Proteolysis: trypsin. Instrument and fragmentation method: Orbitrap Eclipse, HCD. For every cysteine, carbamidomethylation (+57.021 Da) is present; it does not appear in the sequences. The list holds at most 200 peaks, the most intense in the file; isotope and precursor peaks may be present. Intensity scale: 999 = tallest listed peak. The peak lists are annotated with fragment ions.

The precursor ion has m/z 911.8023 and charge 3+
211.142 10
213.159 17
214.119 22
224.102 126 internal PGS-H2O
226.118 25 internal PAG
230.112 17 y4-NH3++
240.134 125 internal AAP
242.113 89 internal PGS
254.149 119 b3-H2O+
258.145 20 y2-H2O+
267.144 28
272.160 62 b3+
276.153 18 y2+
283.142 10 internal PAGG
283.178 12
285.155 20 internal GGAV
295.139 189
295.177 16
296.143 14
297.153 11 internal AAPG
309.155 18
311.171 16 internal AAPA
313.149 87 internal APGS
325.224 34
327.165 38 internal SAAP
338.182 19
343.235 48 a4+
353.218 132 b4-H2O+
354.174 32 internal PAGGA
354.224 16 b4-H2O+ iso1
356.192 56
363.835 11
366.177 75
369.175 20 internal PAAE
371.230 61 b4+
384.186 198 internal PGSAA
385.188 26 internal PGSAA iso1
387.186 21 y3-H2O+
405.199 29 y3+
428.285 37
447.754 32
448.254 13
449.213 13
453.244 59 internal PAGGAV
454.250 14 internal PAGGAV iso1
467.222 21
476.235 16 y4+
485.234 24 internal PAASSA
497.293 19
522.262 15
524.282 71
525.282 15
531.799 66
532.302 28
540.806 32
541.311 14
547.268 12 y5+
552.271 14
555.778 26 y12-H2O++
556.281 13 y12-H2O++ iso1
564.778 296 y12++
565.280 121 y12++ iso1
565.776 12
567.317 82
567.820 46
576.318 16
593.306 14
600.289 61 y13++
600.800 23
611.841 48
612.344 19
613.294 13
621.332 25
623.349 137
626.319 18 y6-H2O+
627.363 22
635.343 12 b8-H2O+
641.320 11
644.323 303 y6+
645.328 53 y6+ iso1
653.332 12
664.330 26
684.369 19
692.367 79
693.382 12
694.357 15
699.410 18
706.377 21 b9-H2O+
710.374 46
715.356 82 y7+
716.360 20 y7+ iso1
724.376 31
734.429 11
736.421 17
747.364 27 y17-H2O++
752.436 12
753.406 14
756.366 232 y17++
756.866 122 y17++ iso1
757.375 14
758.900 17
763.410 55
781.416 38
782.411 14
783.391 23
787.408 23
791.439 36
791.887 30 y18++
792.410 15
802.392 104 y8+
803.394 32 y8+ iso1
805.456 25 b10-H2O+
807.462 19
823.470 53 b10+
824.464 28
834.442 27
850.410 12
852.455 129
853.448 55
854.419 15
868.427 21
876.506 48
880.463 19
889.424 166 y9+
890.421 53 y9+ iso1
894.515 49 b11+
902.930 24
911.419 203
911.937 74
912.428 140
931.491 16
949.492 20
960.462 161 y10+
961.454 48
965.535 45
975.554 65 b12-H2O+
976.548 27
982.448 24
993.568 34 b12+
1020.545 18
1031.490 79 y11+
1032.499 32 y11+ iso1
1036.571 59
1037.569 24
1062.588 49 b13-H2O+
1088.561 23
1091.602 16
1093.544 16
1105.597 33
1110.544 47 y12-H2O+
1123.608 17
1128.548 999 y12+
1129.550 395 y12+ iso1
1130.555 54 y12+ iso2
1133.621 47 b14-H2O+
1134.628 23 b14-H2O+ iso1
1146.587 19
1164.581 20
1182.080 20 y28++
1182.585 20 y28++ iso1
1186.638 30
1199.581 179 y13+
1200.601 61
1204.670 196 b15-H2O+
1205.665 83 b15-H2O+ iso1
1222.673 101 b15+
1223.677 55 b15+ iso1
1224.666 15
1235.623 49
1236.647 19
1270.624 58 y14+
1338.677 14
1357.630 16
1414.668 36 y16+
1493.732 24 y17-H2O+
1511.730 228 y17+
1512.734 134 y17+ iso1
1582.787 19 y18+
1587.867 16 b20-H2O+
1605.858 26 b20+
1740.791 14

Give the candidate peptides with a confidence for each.
LASVPAGGAVAVSAAPGSAAPAASSAPAAEEK
Match probability: 99%

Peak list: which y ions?
y2, y3, y4, y5, y6, y7, y8, y9, y10, y11, y12, y13, y14, y16, y17, y18 and y28.

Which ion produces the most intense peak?
The ion y12+ gives the peak at m/z 1128.548; it corresponds to the last 12 residues (PAASSAPAAEEK), charge 1+.